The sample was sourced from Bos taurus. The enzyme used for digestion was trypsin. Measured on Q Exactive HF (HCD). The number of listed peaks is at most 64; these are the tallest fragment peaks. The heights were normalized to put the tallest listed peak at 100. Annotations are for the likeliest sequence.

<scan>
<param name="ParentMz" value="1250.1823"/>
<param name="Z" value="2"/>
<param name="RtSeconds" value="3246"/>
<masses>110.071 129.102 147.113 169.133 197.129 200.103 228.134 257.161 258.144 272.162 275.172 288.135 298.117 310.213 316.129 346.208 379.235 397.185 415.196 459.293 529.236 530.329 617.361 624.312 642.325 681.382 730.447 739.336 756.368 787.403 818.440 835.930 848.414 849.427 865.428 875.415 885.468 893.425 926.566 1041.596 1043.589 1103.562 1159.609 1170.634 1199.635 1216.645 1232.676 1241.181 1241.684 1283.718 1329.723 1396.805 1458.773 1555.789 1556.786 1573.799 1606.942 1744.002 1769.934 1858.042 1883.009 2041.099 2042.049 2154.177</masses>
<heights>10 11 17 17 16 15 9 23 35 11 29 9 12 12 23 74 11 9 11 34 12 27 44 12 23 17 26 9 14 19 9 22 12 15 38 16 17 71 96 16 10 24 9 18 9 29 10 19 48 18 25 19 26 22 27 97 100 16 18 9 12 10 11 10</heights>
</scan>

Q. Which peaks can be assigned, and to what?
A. 147.11 y1 +K, 275.17 y2 +Q, 346.21 y3 +A, 459.29 y4 +I, 530.33 y5 +A, 617.36 y6 +S, 730.45 y7 +L, 926.57 y9 +PV, 1041.60 y10 +D, 1170.63 y11 +E, 1283.72 y12 +L, 1396.81 y13 +L, 1606.94 y15 +PI, 1744.00 y16 +H, 1858.04 y17 +N, 316.13 b2 +EW, 415.20 b3 +V, 529.24 b4 +N, 642.33 b5 +L, 756.37 b6 +N, 893.43 b7 +H, 1103.56 b9 +PI, 1216.65 b10 +L, 1329.72 b11 +L, 1458.77 b12 +E, 1573.80 b13 +D, 787.40 b13 2+, 835.93 b14 2+ +P, 1769.93 b15 +V, 885.47 b15 2+, 1883.01 b16 +L, 129.10 y1-H2O, 257.16 y2-H2O, 258.14 y2-NH3, 298.12 b2-H2O, 397.19 b3-H2O, 624.31 b5-H2O, 739.34 b6-NH3, 875.42 b7-H2O, 1555.79 b13-H2O, 1556.79 b13-NH3, 288.14 a2, 865.43 a7, 1241.18 parent-H2O 2+, 169.13 int PV-CO, 197.13 int PV, 200.10 int AQ, 228.13 int NL, 272.16 int LSA, 310.21 int PVL, 681.38 int PILLED, 110.07 immonium H, 1241.68 parent-H2O 2+ isotope

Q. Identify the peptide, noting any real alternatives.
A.
#1 EWVNLNHPILLEDPVLSAIAQK: 99%

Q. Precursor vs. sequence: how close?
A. -1.3 ppm, based on a calculated m/z of 1250.1839.